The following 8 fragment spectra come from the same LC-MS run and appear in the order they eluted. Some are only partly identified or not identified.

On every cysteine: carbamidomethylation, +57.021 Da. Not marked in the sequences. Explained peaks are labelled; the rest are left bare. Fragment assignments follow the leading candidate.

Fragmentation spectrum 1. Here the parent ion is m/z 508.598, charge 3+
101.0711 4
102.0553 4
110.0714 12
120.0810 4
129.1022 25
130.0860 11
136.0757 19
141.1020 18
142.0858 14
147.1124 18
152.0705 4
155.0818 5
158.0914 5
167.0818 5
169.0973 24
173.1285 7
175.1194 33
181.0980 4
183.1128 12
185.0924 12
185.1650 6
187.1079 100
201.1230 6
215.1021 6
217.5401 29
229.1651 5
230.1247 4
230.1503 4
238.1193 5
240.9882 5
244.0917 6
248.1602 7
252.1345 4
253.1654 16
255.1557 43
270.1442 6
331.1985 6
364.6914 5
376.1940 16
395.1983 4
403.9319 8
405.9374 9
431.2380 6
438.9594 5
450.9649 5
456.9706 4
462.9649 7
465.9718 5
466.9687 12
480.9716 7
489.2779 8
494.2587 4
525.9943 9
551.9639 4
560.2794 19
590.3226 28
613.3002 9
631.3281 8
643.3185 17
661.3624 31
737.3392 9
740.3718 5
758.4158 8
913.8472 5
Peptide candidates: no reliable match

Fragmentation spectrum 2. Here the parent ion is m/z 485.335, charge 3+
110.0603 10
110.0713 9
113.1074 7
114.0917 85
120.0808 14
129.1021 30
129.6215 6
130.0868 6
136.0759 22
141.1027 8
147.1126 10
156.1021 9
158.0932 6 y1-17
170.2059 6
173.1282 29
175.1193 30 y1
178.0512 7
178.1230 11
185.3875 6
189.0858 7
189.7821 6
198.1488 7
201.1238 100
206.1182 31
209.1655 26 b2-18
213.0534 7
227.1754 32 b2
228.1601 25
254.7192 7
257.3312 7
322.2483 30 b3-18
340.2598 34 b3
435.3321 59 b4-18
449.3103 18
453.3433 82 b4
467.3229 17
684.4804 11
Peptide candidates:
  LLLLLLVAASAVVR with an M+3 precursor | very weak, 35%

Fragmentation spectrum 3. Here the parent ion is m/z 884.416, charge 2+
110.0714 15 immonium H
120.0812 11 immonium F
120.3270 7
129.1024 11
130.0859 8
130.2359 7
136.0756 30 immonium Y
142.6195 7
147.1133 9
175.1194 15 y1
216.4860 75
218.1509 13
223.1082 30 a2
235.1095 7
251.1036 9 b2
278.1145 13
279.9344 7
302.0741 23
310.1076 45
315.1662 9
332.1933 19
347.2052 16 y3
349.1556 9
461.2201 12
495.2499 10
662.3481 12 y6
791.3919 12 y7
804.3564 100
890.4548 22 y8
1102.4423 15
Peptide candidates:
  SYLDDFHVESIDTAR | strong, 90%

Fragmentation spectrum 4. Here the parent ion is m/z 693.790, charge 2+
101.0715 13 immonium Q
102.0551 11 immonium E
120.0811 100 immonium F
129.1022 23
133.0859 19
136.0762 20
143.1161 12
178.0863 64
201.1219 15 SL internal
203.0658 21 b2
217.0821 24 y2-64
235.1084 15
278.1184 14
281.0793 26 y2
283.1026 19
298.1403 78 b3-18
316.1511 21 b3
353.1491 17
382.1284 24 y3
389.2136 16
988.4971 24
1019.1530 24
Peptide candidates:
  DSLLQDGEFTM(+15.99)D | moderate, 75%

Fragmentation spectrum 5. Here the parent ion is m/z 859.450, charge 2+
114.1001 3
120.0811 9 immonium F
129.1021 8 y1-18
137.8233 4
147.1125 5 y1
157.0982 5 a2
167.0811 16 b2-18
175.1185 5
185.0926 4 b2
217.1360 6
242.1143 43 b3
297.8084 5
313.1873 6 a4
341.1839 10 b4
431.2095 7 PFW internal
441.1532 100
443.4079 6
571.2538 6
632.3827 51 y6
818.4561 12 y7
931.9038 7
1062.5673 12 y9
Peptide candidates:
  (+42.01)-AAGVSVEPFWPGLFAK | weak, 40%

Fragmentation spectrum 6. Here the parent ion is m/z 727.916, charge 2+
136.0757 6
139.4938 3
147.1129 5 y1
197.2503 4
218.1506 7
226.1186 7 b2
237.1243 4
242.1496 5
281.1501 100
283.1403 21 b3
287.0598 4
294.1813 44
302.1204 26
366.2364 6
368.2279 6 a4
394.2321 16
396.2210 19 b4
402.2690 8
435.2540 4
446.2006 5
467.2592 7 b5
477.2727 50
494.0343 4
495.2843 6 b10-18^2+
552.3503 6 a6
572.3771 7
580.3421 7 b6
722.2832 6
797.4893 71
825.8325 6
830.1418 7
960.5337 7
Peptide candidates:
  PQGLALAKDIDSVK | moderate, 80%

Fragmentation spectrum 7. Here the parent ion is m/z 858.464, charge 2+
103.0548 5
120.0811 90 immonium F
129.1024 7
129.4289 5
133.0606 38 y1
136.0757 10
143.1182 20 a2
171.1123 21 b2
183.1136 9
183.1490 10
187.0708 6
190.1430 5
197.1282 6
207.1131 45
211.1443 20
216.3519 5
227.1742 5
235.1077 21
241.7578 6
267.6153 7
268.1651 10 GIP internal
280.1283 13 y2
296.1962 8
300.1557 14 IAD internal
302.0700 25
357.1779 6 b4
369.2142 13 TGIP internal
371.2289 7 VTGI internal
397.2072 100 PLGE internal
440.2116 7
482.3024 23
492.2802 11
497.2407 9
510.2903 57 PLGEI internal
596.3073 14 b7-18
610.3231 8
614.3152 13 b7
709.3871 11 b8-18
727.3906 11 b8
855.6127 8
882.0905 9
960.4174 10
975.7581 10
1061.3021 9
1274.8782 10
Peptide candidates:
  GIADVTGIPLGEIISFN | strong, 85%

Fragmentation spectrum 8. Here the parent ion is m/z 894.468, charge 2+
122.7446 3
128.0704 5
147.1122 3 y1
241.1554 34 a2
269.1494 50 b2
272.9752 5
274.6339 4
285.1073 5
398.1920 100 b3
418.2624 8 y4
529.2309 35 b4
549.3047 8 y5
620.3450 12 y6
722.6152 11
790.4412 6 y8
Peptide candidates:
  (+26.02)-LEEMINELAVAMTAVK | strong, 90%

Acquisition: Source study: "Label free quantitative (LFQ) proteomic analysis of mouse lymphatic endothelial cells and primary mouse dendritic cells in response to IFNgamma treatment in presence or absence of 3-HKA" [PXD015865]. The material is from Mus musculus. Sample conditions: extract: total cell lysate, 1D gel bands. Cleavage enzyme: trypsin. Instrument for these spectra: Q Exactive.